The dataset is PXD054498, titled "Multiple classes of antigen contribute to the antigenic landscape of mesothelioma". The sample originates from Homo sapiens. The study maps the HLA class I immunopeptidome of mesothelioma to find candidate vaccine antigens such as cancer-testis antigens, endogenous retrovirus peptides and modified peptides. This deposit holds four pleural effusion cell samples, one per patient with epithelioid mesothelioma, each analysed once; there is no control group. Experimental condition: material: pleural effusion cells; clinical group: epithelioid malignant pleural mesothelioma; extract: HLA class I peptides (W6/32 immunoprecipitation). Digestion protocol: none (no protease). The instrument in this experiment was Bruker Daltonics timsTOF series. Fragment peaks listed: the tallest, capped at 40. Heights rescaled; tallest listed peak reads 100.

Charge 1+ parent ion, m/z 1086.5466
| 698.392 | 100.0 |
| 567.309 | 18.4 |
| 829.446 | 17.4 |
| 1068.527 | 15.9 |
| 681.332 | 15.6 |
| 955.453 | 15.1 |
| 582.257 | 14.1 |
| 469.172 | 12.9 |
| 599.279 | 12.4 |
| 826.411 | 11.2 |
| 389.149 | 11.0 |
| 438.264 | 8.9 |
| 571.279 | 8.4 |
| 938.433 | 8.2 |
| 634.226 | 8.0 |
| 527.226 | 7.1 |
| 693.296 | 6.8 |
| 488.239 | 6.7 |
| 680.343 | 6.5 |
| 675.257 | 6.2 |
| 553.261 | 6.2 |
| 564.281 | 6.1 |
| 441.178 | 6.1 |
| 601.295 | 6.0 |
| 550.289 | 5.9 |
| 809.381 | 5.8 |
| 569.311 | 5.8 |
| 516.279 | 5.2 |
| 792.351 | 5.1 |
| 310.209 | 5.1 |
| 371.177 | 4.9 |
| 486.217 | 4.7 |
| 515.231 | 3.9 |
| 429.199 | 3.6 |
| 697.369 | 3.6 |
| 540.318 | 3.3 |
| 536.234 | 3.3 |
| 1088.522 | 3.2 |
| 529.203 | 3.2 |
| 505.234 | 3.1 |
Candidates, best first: {"QEMPLVQEL": "confident"}
Mods: none; Molecular formula: C47H79N11O16S; Theoretical neutral mass: 1085.5427 Da; Precursor error: -3.1 ppm; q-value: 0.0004; Organism: Homo sapiens; Residues the ladder does not order: Q1-E2, P4-L5, V6-Q7
Peak assignments:
| 698.392 | 100.0 | (n/a)
| 567.309 | 18.4 | (internal PLVQE)
| 829.446 | 17.4 | (y7)
| 1068.527 | 15.9 | (parent-H2O)
| 681.332 | 15.6 | (b6-NH3)
| 955.453 | 15.1 | (b8)
| 582.257 | 14.1 | (b5-NH3)
| 469.172 | 12.9 | (b4-NH3)
| 599.279 | 12.4 | (b5)
| 826.411 | 11.2 | (b7)
| 389.149 | 11.0 | (b3)
| 438.264 | 8.9 | (internal PLVQ)
| 571.279 | 8.4 | (n/a)
| 938.433 | 8.2 | (b8-NH3)
| 634.226 | 8.0 | (n/a)
| 527.226 | 7.1 | (n/a)
| 693.296 | 6.8 | (n/a)
| 488.239 | 6.7 | (n/a)
| 680.343 | 6.5 | (b6-H2O)
| 675.257 | 6.2 | (n/a)
| 553.261 | 6.2 | (n/a)
| 564.281 | 6.1 | (n/a)
| 441.178 | 6.1 | (n/a)
| 601.295 | 6.0 | (n/a)
| 550.289 | 5.9 | (n/a)
| 809.381 | 5.8 | (b7-NH3)
| 569.311 | 5.8 | (n/a)
| 516.279 | 5.2 | (n/a)
| 792.351 | 5.1 | (n/a)
| 310.209 | 5.1 | (internal PLV)
| 371.177 | 4.9 | (n/a)
| 486.217 | 4.7 | (n/a)
| 515.231 | 3.9 | (n/a)
| 429.199 | 3.6 | (n/a)
| 697.369 | 3.6 | (n/a)
| 540.318 | 3.3 | (n/a)
| 536.234 | 3.3 | (n/a)
| 1088.522 | 3.2 | (n/a)
| 529.203 | 3.2 | (n/a)
| 505.234 | 3.1 | (n/a)